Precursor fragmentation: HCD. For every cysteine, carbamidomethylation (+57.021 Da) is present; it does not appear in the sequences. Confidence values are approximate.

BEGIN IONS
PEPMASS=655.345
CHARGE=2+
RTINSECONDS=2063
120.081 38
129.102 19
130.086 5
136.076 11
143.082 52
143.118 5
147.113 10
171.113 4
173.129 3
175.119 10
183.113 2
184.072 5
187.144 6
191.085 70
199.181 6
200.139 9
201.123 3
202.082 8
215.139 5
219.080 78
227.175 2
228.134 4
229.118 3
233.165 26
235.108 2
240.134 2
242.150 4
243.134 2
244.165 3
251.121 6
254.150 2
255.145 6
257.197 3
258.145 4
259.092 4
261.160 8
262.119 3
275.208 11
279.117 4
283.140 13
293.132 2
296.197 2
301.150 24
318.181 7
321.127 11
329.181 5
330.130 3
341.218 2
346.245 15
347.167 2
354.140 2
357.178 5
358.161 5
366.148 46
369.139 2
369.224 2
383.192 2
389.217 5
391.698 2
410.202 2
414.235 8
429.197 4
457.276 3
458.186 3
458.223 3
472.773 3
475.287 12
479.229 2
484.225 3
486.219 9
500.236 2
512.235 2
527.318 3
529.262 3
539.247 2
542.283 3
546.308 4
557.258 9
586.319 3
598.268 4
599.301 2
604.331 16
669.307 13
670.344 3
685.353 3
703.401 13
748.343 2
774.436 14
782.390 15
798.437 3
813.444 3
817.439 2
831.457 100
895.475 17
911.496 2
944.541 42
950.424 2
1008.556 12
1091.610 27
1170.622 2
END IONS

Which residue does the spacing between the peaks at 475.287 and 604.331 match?
A residue mass of 129.043, that of glutamate (E), matches the observed gap of 129.044.

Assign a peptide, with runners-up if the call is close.
SMFLGAVEEAKK
How sure: high, 99%

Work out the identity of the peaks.
y1 at 147.113, y2 at 275.208, y3 at 346.245, y4 at 475.287, y5 at 604.331, y6 at 703.401, y7 at 774.436, y8 at 831.457, y9 at 944.541, y9++ at 472.773, y10 at 1091.610, y10++ at 546.308, b2 at 219.080, b3 at 366.148, b4 at 479.229, y1-H2O at 129.102, y1-NH3 at 130.086, y2-H2O at 257.197, y4-H2O at 457.276, y5-H2O at 586.319, y8-H2O at 813.444, a2 at 191.085, internal LG-CO at 143.118, internal LG at 171.113, internal AK at 200.139, internal VE-CO at 201.123, internal GAV at 228.134, internal VE at 229.118, internal FL-CO at 233.165, internal LGA at 242.150, internal MF-CO at 251.121, internal EE at 259.092, internal FL at 261.160, internal MF at 279.117, internal FLG at 318.181, internal EAK at 329.181, internal EEA at 330.130, internal LGAV at 341.218, internal GAVE at 357.178, internal VEE at 358.161, internal FLGA at 389.217, internal AVEE at 429.197, internal EEAK at 458.223, imm(F) at 120.081